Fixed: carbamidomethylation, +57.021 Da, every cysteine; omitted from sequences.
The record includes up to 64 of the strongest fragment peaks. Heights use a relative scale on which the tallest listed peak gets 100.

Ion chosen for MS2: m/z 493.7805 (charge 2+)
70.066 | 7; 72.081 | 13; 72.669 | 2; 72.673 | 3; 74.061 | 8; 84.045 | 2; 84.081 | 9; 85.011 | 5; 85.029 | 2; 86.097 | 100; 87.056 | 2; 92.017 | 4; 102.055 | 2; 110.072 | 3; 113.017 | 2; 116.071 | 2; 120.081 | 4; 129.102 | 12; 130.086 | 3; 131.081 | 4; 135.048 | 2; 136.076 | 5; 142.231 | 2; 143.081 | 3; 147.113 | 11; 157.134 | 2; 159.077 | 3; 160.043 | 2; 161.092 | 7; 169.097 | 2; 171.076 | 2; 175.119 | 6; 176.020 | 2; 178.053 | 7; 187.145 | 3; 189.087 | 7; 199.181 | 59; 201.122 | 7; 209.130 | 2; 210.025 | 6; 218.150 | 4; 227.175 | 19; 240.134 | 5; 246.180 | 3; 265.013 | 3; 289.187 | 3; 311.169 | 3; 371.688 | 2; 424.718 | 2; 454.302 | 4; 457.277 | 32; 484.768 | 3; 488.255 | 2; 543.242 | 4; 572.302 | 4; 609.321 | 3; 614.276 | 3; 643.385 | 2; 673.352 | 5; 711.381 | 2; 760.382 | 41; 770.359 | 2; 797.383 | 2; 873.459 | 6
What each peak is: 70.066 (imm(P)) | 74.061 (imm(T)) | 84.081 (imm(K-NH3)) | 86.097 (imm(L/I)) | 129.102 (y1-H2O) | 130.086 (y1-NH3) | 143.081 (AA internal) | 147.113 (y1) | 161.092 (ST-CO internal) | 169.097 (PA internal) | 171.076 (ST-H2O internal) | 189.087 (ST internal) | 199.181 (a2) | 201.122 (y2-NH3) | 218.150 (y2) | 227.175 (b2) | 240.134 (PAA internal) | 289.187 (y3) | 311.169 (PAAA internal) | 371.688 (y8-H2O^2) | 457.277 (y5) | 572.302 (y6) | 609.321 (b6-H2O) | 673.352 (y7) | 760.382 (y8)
Ranking: {"LLSTDPAAAK": "99%"}
PTMs: none
Chemical formula: C43H75N11O15
Error: +2.1 ppm
Bond coverage: 7 of 9
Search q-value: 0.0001
Protein match: AP complex subunit beta (AP-1-2beta, Q24253)
Residues: 530-539
Species: Drosophila melanogaster
Order taken from the database: P6-A7

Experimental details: Material from Drosophila melanogaster was analysed. The sample: material: whole adult flies; extract: anti-GFP immunoprecipitate. Digestion enzyme: trypsin. Instrument used: Q Exactive.